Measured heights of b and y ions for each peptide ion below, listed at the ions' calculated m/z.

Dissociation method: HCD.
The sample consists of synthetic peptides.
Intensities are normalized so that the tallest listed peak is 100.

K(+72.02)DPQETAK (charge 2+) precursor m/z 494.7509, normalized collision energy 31
[147.113,15] <y1>
[218.150,3] <y2>
[271.134,4] <b4²⁺>
[316.150,46] <b2>
[319.198,4] <y3>
[337.179,16] <y6²⁺>
[448.240,11] <y4>
[541.262,1] <b4>
[576.299,4] <y5>
[670.304,2] <b5>
[673.352,100] <y6>
[788.378,13] <y7>
[842.389,1] <b7>

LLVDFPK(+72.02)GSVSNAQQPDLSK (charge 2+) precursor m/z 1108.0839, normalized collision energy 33
[147.113,27] <y1>
[227.175,51] <b2>
[234.145,12] <y2>
[347.229,17] <y3>
[441.271,21] <b4>
[559.309,100] <y5>
[814.418,38] <y15²⁺>
[815.426,11] <y7>
[1087.538,33] <y10>
[1186.606,13] <y11>
[1330.660,49] <y13>
[1627.829,44] <y15>

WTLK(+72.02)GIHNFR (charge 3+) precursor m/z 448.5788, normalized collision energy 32
[175.119,26] <y1>
[287.148,27] <y4²⁺>
[288.134,10] <b2>
[301.171,1] <b4²⁺>
[322.187,13] <y2>
[343.690,2] <y5²⁺>
[372.201,24] <y6²⁺>
[401.218,5] <b3>
[436.230,33] <y3>
[454.753,2] <b7²⁺>
[472.259,100] <y7²⁺>
[511.775,2] <b8²⁺>
[528.801,45] <y8²⁺>
[573.289,64] <y4>
[579.325,24] <y9²⁺>
[585.309,4] <b9²⁺>
[686.373,9] <y5>
[743.395,84] <y6>
[771.440,1] <b6>
[943.511,33] <y7>
[1056.595,1] <y8>

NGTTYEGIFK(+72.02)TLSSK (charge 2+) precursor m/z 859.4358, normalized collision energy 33
[147.113,26] <y1>
[234.145,19] <y2>
[321.177,42] <y3>
[434.261,33] <y4>
[498.292,7] <y8²⁺>
[535.309,66] <y5>
[735.425,40] <y6>
[882.493,85] <y7>
[995.577,8] <y8>
[1052.599,100] <y9>
[1181.641,65] <y10>
[1344.705,42] <y11>
[1445.752,12] <y12>
[1571.759,3] <b14>

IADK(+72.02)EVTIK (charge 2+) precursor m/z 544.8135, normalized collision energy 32
[147.113,100] <y1>
[185.128,36] <b2>
[260.197,11] <y2>
[315.161,28] <b5²⁺>
[361.245,17] <y3>
[395.239,2] <y6²⁺>
[460.313,5] <y4>
[488.271,24] <y8²⁺>
[589.356,16] <y5>
[728.383,6] <b6>
[789.472,19] <y6>
[904.499,47] <y7>
[975.536,65] <y8>

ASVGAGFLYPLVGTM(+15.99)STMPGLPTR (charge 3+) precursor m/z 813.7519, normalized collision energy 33
[159.076,4] <b2>
[175.119,13] <y1>
[258.145,6] <b3>
[315.166,4] <b4>
[320.692,13] <y6²⁺>
[373.219,37] <y3>
[443.225,3] <b6>
[543.325,9] <y5>
[590.293,3] <b7>
[640.378,100] <y6>
[703.377,5] <b8>
[771.418,16] <y7>
[787.407,4] <y15²⁺>
[866.441,8] <b9>
[872.466,14] <y8>
[959.498,33] <y9>
[1106.533,8] <y10>
[1207.581,6] <y11>
[1264.602,15] <y12>
[1363.671,6] <y13>
[1573.808,7] <y15>

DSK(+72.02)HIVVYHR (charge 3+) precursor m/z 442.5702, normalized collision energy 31
[156.593,6] <y2²⁺>
[175.119,100] <y1>
[203.066,5] <b2>
[238.124,5] <y3²⁺>
[270.624,2] <b4²⁺>
[287.658,3] <y4²⁺>
[312.178,17] <y2>
[376.701,6] <b6²⁺>
[462.264,9] <y7²⁺>
[475.241,50] <y3>
[540.241,14] <b4>
[562.322,12] <y8²⁺>
[574.310,40] <y4>
[605.838,5] <y9²⁺>
[653.325,12] <b5>
[752.394,10] <b6>
[786.462,10] <y6>
[851.462,1] <b7>
[923.521,2] <y7>

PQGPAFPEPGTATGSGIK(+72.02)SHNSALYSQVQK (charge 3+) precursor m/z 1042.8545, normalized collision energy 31
[147.113,17] <y1>
[226.119,75] <b2>
[283.140,28] <b3>
[374.240,10] <y3>
[451.230,29] <b5>
[598.298,69] <b6>
[637.828,11] <y11²⁺>
[681.344,9] <y12²⁺>
[824.394,20] <b8>
[865.478,20] <y7>
[938.482,48] <y17²⁺>
[1079.516,8] <b11>
[1131.543,3] <b23²⁺>
[1152.085,100] <y22²⁺>
[1265.133,63] <y24²⁺>
[1374.185,12] <y26²⁺>
[1451.223,15] <y28²⁺>
[1490.725,18] <b29²⁺>
[1561.797,23] <y13>
[1731.902,10] <y15>

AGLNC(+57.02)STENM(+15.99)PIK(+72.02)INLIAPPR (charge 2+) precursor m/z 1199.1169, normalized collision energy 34
[175.119,24] <y1>
[242.150,6] <b3>
[272.172,10] <y2>
[356.193,8] <b4>
[369.224,85] <y3>
[440.262,57] <y4>
[553.346,19] <y5>
[666.430,12] <y6>
[780.473,35] <y7>
[893.557,30] <y8>
[1093.673,28] <y9>
[1206.757,5] <y10>
[1303.810,100] <y11>
[1450.845,7] <y12>
[1564.888,7] <y13>

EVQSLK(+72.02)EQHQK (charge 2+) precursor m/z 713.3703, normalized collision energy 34
[147.113,18] <y1>
[229.118,17] <b2>
[275.171,21] <y2>
[412.230,35] <y3>
[491.769,14] <y7²⁺>
[669.331,37] <y5>
[869.448,100] <y6>
[982.532,49] <y7>
[1069.564,91] <y8>
[1197.622,20] <y9>

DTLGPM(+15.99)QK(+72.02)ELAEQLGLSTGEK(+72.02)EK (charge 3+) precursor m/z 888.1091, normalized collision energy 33
[147.113,9] <y1>
[217.082,8] <b2>
[276.155,5] <y2>
[330.166,12] <b3>
[387.187,12] <b4>
[476.271,17] <y3>
[480.229,3] <b8²⁺>
[484.240,3] <b5>
[544.750,8] <b9²⁺>
[601.292,7] <b10²⁺>
[605.314,7] <y4>
[631.276,2] <b6>
[636.811,3] <b11²⁺>
[662.336,31] <y5>
[695.857,2] <y12²⁺>
[701.332,2] <b12²⁺>
[759.334,14] <b7>
[763.383,31] <y6>
[821.903,2] <b14²⁺>
[850.414,64] <b15²⁺>
[850.415,64] <y7>
[959.450,9] <b8>
[963.499,22] <y8>
[1020.521,100] <y9>
[1088.493,21] <b9>
[1133.605,26] <y10>
[1201.577,12] <b10>
[1223.623,4] <y21²⁺>
[1261.663,5] <y11>
[1272.614,10] <b11>
[1390.706,6] <y12>
[1401.657,3] <b12>
[1461.743,4] <y13>
[1529.715,2] <b13>

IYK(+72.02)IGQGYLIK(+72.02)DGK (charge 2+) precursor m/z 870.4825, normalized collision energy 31
[147.113,3] <y1>
[204.134,17] <y2>
[277.155,14] <b2>
[319.161,23] <y3>
[477.271,100] <b3>
[483.269,1] <y8²⁺>
[519.277,56] <y4>
[590.355,6] <b4>
[632.351,27] <y11²⁺>
[632.361,27] <y5>
[647.376,4] <b5>
[711.406,1] <b11²⁺>
[732.409,2] <y12²⁺>
[745.445,12] <y6>
[775.435,2] <b6>
[797.430,1] <b13²⁺>
[832.456,7] <b7>
[908.509,6] <y7>
[965.530,20] <y8>
[995.520,1] <b8>
[1093.589,5] <y9>
[1108.604,1] <b9>
[1150.610,52] <y10>
[1221.688,1] <b10>
[1263.694,26] <y11>
[1421.804,1] <b11>
[1463.810,5] <y12>
[1626.874,1] <y13>

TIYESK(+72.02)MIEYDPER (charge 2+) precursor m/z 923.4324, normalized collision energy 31
[175.119,27] <y1>
[215.139,41] <b2>
[304.162,5] <y2>
[378.202,8] <b3>
[401.214,100] <y3>
[507.245,6] <b4>
[516.241,13] <y4>
[594.277,4] <b5>
[626.798,1] <y9²⁺>
[670.314,1] <y10²⁺>
[679.305,16] <y5>
[808.347,37] <y6>
[836.377,1] <b13²⁺>
[921.431,35] <y7>
[925.434,4] <b7>
[1038.518,1] <b8>
[1052.472,36] <y8>
[1252.588,10] <y9>
[1339.620,27] <y10>
[1468.662,11] <y11>
[1631.726,6] <y12>